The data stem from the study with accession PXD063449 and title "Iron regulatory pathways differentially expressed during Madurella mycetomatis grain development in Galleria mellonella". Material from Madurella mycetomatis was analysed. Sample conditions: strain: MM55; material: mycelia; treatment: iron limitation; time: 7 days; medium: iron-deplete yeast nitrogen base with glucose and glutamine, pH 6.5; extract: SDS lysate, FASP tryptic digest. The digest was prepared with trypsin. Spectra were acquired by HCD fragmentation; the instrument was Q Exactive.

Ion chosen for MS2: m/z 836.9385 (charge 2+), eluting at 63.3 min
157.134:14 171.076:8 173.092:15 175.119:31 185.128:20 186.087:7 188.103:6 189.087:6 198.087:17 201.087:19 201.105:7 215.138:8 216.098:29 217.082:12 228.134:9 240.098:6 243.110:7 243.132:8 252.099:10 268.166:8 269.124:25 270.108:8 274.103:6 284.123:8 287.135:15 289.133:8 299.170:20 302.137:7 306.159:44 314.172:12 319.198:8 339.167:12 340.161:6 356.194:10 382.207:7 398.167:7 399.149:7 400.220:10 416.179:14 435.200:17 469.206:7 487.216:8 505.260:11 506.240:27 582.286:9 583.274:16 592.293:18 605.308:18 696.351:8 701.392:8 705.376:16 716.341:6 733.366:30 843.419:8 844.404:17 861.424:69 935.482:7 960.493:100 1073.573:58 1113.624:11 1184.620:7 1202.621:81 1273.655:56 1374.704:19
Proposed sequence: LANTAEIVQQVAEMR 0.99
Modified residues: none
Precursor error: +0.6 ppm
Share of listed intensity explained: 78%
Backbone bonds with an ion: 13 of 14
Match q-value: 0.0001
From protein: Uncharacterized protein (MMYC01_207568, A0A175W0B2)
Protein's organism: Madurella mycetomatis
Measured neutral mass: 1671.862 Da
Stretches of unproven order: L1-A2
Identified fragments: 157.13 is a2; 173.09 is TA internal; 175.12 is y1; 185.13 is b2; 186.09 is AN internal; 188.10 is NT-CO internal; 198.09 is NT-H2O internal; 215.14 is EI-CO internal; 216.10 is NT internal; 228.13 is VQ internal; 243.13 is EI internal; 269.12 is ANT-H2O internal; 284.12 is TAE-H2O internal; 287.14 is ANT internal; 289.13 is y2-NH3; 299.17 is b3; 302.14 is TAE internal; 306.16 is y2; 356.19 is VQQ internal; 382.21 is b4-H2O; 400.22 is b4; 416.18 is NTAE internal; 435.20 is y3; 506.24 is y4; 582.29 is b6-H2O; 583.27 is b6-NH3; 605.31 is y5; 696.35 is b7-NH3; 716.34 is y6-NH3; 733.37 is y6; 843.42 is y7-H2O; 844.40 is y7-NH3; 861.42 is y7; 960.49 is y8; 1073.57 is y9; 1202.62 is y10; 1273.66 is y11; 1374.70 is y12
Probable second peptide in the scan: AEISDVGNAVTDGADC(+57.02)VMLSGETAK/3 at m/z 837.38, with 201.09 is b2; 314.17 is b3; 319.20 is y3; 505.26 is y5; 592.29 is y6; 705.38 is y7; 935.48 is y9